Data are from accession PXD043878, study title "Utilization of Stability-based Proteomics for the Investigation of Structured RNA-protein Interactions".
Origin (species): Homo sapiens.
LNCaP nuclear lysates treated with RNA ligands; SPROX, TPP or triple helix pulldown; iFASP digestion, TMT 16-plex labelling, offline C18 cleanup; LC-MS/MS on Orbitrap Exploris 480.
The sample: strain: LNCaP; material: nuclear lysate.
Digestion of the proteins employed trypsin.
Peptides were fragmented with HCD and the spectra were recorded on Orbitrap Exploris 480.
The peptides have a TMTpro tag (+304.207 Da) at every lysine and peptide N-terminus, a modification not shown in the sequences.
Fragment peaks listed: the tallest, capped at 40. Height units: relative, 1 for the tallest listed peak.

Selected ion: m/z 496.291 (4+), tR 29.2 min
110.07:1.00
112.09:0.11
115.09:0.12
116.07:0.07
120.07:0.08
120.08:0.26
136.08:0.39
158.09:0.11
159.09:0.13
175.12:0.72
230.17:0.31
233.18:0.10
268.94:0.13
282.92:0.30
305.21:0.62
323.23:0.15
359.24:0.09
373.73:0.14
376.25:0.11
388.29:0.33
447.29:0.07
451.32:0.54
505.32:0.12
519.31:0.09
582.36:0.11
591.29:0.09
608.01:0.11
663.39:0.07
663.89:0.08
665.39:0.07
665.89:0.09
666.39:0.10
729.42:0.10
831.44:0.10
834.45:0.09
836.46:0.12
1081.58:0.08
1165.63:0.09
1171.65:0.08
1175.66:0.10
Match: RGLDVNKCEIAR
Confidence in the match: highly likely, 90%
Lower-ranked matches: none in contention
Elemental formula: C72[13C]14H150N22[15N]4O24S
Calculated monoisotopic mass: 1981.1388 Da
Share of listed intensity explained: 26%
Bond coverage: 4 of 11
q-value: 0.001
Protein match: Coronin-1C (CORO1C, Q9ULV4)
Protein positions: 323-334
Species: Homo sapiens
Measured neutral mass: 1981.135 Da
Order taken from the database: R1-D4, V5-K7, C8-E9, I10-A11
Assignments:
175.12	y1
359.24	y3
591.29	y5
373.73	b4++
158.09	y1-NH3
729.42	b4-NH3
112.09	R-NH3 immonium
305.21	cleaved tag